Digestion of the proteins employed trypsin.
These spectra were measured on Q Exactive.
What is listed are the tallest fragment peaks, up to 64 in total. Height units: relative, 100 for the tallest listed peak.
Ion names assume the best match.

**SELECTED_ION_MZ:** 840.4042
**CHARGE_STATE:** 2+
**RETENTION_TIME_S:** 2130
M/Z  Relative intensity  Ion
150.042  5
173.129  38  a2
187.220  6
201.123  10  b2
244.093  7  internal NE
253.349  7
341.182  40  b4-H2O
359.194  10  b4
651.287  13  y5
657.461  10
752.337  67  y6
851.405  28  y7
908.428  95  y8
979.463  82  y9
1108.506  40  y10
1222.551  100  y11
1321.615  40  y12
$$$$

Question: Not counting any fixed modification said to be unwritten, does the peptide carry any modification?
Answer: Yes, it has carbamidomethylation on C13.

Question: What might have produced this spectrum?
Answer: TVSAVNEAGVTTC[+57.0215]NTR (confidence 0.99)

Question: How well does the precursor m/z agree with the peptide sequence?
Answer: Since the calculated m/z is 840.4045, the error works out to -0.4 ppm.